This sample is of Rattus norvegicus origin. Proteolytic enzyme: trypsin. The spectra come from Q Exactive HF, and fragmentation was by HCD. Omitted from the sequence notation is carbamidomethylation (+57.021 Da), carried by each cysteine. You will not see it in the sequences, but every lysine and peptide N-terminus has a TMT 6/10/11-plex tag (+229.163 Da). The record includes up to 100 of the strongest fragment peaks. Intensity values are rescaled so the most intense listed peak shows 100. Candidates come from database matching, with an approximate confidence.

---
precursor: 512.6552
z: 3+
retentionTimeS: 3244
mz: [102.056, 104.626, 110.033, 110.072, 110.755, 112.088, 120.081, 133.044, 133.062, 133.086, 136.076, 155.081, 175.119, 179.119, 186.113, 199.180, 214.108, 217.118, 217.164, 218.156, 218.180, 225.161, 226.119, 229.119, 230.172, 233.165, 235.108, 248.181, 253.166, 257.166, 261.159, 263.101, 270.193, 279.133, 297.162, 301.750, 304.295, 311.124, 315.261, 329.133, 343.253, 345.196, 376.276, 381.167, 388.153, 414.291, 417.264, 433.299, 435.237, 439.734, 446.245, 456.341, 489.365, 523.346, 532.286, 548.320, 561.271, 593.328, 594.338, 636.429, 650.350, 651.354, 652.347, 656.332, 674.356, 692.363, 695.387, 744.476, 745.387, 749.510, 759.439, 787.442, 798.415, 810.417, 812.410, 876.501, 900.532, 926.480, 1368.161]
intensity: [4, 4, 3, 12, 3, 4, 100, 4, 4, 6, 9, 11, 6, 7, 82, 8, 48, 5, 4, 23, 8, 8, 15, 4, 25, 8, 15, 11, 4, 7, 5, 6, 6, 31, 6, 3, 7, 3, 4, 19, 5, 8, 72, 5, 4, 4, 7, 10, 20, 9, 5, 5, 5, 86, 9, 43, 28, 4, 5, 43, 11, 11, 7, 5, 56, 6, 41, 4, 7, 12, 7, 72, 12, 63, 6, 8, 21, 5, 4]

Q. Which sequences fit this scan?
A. DTN[Deamidated]LLILFK [secure, 99%]

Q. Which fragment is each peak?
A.
ion	m/z
y1	376.28
y2	523.35
y3	636.43
y4	749.51
b1	345.20
b2	446.25
b3	561.27
b4	674.36
b5	787.44
b6	900.53
F immonium	120.08
cleaved tag	230.17

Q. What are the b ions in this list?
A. b1, b2, b3, b4, b5 and b6.

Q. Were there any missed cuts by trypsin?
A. No missed cleavages.